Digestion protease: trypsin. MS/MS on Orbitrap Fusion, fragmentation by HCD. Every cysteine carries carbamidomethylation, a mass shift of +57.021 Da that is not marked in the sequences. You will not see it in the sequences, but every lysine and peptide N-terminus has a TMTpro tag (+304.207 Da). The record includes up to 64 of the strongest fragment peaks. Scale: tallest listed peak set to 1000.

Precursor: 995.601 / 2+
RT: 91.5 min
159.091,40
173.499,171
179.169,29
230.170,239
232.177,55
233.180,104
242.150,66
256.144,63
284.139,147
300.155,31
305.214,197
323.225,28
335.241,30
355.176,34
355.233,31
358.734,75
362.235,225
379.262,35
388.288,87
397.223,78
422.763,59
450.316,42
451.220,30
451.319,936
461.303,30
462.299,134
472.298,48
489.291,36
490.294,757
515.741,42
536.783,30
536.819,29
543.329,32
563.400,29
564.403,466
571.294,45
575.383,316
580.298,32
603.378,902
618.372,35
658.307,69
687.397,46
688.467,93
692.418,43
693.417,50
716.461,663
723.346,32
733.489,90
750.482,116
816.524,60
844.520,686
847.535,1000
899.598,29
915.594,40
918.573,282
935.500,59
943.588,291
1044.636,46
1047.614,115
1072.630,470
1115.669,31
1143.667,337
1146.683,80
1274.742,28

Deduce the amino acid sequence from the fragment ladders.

The precursor ion at m/z 995.601 carries charge 2+, so its neutral mass is 1989.187 Da.

y series, reading in from the C-terminus, initial value water plus a proton (19.018):
y1 451.319: +432.301 = K(+304.21)
y2 564.403: +113.084 = L/I
y3 750.482: +186.079 = W
y4 847.535: +97.053 = P
y5 918.573: +71.038 = A
y6 1047.614: +129.041 = E
y7 1146.683: +99.069 = V
y8 1274.742: +128.059 = Q
MH+ - last y ion: 715.45 = unidentified residues

b series, read from the N-terminus, beginning at a proton (1.007):
b1 362.235: +361.228 = G with the terminal +304.21
b2 490.294: +128.059 = Q
b3 603.378: +113.084 = L/I
b4 716.461: +113.083 = L/I
b5 844.520: +128.059 = Q
b6 943.588: +99.068 = V
b7 1072.630: +129.042 = E
b8 1143.667: +71.037 = A

The matched peptide reads GQIIQVEAPWIK and has a calculated mass of 1989.191 Da. The ladders do not distinguish L from I.

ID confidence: confident
Ions assigned: y4 847.535 | y1 451.319 | b3 603.378 | b2 490.294 | b5 844.520 | b4 716.461 | b7 1072.630 | y2 564.403 | b8 1143.667 | a3 575.383 | b6 943.588 | y5 918.573 | b1 362.235 | tag ion 305.214 | int(PW) 284.139 | a2 462.299 | y3 750.482 | y6 1047.614 | a4 688.467 | y7 1146.683 | int(PWI) 397.223 | int(QI) 242.150 | int(PW-CO) 256.144 | a5 816.524 | a7 1044.636 | a6 915.594 | imm(W) 159.091 | int(APW) 355.176 | a8 1115.669 | int(VEA) 300.155 | int(QII) 355.233 | y8 1274.742